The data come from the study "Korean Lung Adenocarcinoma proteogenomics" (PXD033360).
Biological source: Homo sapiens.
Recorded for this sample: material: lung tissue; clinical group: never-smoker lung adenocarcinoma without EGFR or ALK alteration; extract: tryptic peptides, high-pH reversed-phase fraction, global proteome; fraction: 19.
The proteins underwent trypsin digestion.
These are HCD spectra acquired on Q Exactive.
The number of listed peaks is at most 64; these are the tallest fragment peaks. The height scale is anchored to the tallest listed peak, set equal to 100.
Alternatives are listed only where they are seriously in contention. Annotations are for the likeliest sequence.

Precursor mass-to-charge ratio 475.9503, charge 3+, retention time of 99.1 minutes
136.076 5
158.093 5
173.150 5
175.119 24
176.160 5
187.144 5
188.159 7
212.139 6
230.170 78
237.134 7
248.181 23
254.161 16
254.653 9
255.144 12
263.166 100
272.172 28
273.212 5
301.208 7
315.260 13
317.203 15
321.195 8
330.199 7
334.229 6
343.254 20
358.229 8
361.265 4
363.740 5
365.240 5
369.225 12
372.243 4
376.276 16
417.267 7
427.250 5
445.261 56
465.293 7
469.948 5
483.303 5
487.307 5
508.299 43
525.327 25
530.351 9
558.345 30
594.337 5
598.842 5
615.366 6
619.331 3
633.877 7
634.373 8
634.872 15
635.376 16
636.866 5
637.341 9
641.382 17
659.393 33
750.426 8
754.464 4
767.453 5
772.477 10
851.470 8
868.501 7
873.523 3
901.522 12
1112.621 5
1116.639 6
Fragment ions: y1-17 158.09; y1 175.12; tag ion 230.17; y2-18 254.16; y4-17^2+ 254.65; y2-17 255.14; y4^2+ 263.17; y2 272.17; b1 317.20; a2 417.27; b2-18 427.25; b2 445.26; parent-18^3+ 469.95; y4-17 508.30; y4 525.33; a3 530.35; b3 558.35; y5-17 637.34; b4-18 641.38; b4 659.39; y6-17 750.43; b5-18 754.46; y6 767.45; b5 772.48; y7-17 851.47; y7 868.50; a6 873.52; b6 901.52
Best hit: (tmt)-SQLTLEPRPR
Conf.: 0.99
Modified residues: a TMT 6/10/11-plex tag on the N-terminus | Chemical formula: C59[13C]4H109N18[15N]O18 | Calculated mass: 1424.8303 Da | Mass error: -0.8 ppm | Intensity explained: 67% | Cleavages seen: 8 of 9 | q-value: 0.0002 | Protein match: Refilin-A (RFLNA, Q6ZTI6) | Protein positions: 151-160 | Residues whose order the peaks leave open: P7-R8